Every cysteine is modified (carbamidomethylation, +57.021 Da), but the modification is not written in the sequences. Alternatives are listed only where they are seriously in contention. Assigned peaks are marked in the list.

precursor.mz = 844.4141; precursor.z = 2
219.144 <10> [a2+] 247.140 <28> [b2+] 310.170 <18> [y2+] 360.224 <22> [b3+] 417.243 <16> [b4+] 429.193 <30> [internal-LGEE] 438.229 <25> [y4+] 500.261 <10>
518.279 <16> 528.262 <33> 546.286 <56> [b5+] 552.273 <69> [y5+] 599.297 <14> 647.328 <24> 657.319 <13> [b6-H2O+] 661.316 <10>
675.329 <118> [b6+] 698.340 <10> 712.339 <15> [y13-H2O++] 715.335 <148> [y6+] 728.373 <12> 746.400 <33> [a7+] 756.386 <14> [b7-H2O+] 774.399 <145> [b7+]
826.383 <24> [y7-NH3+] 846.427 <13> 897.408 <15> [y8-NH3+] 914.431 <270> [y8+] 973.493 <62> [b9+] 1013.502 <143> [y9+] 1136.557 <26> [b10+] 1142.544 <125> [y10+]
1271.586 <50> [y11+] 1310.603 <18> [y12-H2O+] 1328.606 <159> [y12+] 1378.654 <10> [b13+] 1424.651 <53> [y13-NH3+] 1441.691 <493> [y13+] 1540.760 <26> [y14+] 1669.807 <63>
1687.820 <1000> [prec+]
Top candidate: FVLGEEVAQYNGAYK
Conf.: 99%
Modifications: none | Formula: C78H114N18O24 | Calculated mass: 1686.8253 Da | Error: -6.9 ppm | Matched intensity: 94% | Protein match: Pyruvate dehydrogenase E1 component subunit beta (PDIGIT_LOCUS13560, A0A9W4XQC4) | Neutral mass: 1686.814 Da | Residues whose order the peaks leave open: A8-Q9, G12-A13, Y14-K15

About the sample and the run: The origin of the sample is Periconia digitata. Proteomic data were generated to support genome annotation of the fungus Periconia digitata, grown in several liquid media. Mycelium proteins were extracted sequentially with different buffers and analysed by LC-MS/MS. The sample: strain: Y3 (CNCM I-4278); material: mycelium. The peptides come from proteins digested with trypsin. These spectra were measured on timsTOF Pro.